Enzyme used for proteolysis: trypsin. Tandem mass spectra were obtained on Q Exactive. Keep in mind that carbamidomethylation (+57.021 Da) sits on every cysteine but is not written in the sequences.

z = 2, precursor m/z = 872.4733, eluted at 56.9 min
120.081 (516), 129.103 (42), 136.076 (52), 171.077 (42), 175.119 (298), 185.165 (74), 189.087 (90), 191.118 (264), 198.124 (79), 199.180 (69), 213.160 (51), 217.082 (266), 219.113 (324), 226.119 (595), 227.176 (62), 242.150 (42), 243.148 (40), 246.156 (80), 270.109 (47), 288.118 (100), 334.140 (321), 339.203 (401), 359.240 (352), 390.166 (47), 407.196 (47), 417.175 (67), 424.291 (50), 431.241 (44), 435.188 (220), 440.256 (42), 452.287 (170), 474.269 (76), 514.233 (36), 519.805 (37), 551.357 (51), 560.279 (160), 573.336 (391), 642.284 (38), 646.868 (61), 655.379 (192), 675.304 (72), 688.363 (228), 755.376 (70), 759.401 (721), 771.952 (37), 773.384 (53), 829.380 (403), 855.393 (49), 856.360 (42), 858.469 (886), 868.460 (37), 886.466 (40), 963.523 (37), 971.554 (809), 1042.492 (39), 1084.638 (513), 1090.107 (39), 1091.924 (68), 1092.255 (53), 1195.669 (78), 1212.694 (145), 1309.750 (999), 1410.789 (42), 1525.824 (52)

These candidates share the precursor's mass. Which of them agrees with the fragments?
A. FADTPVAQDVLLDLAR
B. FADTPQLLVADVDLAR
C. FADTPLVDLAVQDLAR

Choose B, FADTPQLLVADVDLAR.

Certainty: 90%
Interpreted peaks: {"120.081": "Imm-F", "175.119": "y1", "185.165": "internal-LV-CO", "189.087": "internal-DT-CO", "191.118": "a2", "198.124": "internal-PQ-CO", "199.180": "internal-LL-CO", "213.160": "internal-LV", "217.082": "internal-DT", "219.113": "b2", "226.119": "internal-PQ", "227.176": "internal-LL", "242.150": "internal-QL", "246.156": "y2", "270.109": "internal-ADT-H2O", "288.118": "internal-ADT", "334.140": "b3", "339.203": "internal-PQL", "359.240": "y3", "407.196": "a4", "417.175": "b4-H2O", "435.188": "b4", "452.287": "internal-PQLL", "474.269": "y4", "514.233": "b5-H2O", "551.357": "internal-PQLLV", "573.336": "y5", "642.284": "b6-H2O", "646.868": "y12-NH3^2", "655.379": "y12^2", "688.363": "y6", "755.376": "b7-H2O", "759.401": "y7", "773.384": "b7", "858.469": "y8", "868.460": "b8-H2O", "886.466": "b8", "971.554": "y9", "1084.638": "y10", "1195.669": "y11-NH3", "1212.694": "y11", "1309.750": "y12", "1410.789": "y13", "1525.824": "y14"}